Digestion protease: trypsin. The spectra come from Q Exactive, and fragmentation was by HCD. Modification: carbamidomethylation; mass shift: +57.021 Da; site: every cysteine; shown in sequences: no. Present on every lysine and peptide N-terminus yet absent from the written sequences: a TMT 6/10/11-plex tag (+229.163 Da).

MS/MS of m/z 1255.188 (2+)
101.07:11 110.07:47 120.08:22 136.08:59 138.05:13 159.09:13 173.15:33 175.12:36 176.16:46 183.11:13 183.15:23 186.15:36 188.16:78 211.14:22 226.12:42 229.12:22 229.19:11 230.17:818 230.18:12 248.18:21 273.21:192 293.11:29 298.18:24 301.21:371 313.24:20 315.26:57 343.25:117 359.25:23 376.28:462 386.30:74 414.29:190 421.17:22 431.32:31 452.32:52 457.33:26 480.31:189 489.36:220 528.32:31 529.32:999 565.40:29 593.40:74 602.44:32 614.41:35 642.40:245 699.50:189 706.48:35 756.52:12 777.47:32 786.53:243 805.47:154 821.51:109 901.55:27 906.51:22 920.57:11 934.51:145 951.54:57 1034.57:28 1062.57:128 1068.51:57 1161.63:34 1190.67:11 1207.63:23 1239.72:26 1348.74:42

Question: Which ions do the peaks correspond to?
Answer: immonium Q (101.07); immonium Y (136.08); PL-28 internal (183.15); PL internal (211.14); ID internal (229.12); cleaved tag (230.17); a1 (273.21); YE internal (293.11); SPL internal (298.18); b1 (301.21); y1-17 (359.25); y1 (376.28); a2 (386.30); b2 (414.29); YEQ internal (421.17); y2 (489.36); b3 (529.32); y3 (602.44); a4 (614.41); b4 (642.40); y4 (699.50); a5 (777.47); y5 (786.53); b5 (805.47); y6 (901.55); a6 (906.51); b6 (934.51); a7 (1034.57); b7 (1062.57); b8 (1161.63); y9 (1190.67); y11 (1348.74)

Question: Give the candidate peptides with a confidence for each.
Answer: AIDIYEQVGTSAMDSPLLK 99%

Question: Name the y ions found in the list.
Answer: y1, y2, y3, y4, y5, y6, y9 and y11.

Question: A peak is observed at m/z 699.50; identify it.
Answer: m/z 699.50 is y4: the last 4 residues (PLLK), charge 1+.